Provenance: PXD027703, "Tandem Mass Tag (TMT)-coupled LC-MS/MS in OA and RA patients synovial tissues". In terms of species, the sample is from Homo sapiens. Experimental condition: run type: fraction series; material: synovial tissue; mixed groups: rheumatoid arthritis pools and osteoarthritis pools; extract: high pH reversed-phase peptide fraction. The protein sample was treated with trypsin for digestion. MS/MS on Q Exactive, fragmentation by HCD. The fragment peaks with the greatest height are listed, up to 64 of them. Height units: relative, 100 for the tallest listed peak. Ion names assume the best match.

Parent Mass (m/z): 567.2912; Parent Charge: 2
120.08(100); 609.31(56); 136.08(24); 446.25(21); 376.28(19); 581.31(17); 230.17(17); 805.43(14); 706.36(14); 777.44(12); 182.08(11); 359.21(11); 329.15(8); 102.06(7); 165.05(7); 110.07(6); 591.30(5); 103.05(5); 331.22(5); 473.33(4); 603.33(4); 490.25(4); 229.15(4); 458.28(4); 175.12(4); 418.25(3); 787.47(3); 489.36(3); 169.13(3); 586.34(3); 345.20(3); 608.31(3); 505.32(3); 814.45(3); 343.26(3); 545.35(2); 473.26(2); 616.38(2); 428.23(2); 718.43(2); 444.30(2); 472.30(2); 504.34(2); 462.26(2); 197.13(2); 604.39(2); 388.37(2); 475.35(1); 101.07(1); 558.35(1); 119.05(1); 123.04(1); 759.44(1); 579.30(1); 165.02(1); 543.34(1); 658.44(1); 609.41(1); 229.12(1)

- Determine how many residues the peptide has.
  7 residues.

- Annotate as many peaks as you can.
  y1 +Y 182.08 | y2 +F 329.15 | b1 +[+229.1629]-E 359.21 | b2 +S 446.25 | b3 +Y 609.31 | b4 +P 706.36 | b5 +V 805.43 | b2-H2O 428.23 | b3-H2O 591.30 | a1 331.22 | a2 418.25 | a3 581.31 | a5 777.44 | int. PV-CO 169.13 | int. PV 197.13 | Imm-E 102.06 | Imm-F 120.08 | Imm-Y 136.08 | intact tag 230.17

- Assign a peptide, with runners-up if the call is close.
  [+229.1629]-ESYPVFY (prob. 98%)

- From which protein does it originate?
  Endoplasmic reticulum resident protein 29 (ERP29, P30040), residues 113 to 119.

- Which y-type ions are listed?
  y1 and y2.